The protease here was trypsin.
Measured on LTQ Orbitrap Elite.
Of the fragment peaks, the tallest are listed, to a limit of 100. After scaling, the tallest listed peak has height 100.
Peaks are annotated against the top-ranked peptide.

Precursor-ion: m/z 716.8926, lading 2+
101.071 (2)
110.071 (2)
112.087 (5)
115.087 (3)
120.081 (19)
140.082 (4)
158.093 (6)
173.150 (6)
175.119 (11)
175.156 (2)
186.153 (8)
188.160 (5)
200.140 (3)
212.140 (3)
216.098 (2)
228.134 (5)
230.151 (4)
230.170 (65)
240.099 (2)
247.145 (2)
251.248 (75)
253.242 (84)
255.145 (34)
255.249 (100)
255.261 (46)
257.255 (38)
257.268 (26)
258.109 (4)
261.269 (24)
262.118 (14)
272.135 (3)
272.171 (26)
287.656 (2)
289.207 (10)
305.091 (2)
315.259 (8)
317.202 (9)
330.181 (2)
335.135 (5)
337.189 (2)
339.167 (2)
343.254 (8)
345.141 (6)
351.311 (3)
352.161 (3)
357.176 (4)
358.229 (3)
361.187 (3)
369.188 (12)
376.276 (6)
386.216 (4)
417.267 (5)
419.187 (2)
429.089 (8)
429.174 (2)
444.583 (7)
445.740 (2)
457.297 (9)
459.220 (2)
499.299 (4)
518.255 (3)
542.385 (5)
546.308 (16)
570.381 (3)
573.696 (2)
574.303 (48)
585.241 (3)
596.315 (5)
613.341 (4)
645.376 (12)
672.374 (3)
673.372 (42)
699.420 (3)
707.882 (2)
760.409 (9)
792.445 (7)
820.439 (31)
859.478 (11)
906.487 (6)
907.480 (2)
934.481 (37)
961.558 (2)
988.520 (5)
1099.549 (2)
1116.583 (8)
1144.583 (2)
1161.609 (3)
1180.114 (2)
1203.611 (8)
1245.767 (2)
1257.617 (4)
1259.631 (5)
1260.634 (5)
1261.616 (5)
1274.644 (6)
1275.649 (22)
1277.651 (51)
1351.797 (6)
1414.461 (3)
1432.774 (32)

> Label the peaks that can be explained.
mz,ion
101.071,imm. Q
112.087,imm. R-NH3
120.081,imm. F
158.093,y1-NH3+
175.119,y1+
230.170,intact tag
255.145,y2-NH3+
272.171,y2+
289.207,a1+
317.202,b1+
339.167,internal QEV-H2O
357.176,internal QEV
361.187,internal VFN
369.188,y3-NH3+
386.216,y3+
417.267,a2+
499.299,y4+
546.308,a3+
574.303,b3+
596.315,y5-NH3+
613.341,y5+
645.376,a4+
673.372,b4+
707.882,precursor-H2O++
760.409,y6+
792.445,a5+
820.439,b5+
859.478,y7+
906.487,a6+
934.481,b6+
988.520,y8+
1099.549,y9-NH3+
1116.583,y9+
1144.583,b8-NH3+
1161.609,b8+
1432.774,precursor+

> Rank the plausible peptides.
{"[TMT6plex]-SQEVFNINPR": "confident"}

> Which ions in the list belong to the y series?
y1, y2, y3, y4, y5, y6, y7, y8 and y9.

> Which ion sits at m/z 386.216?
m/z 386.216 is identified as y3+, representing the last 3 residues (NPR), charge 1+.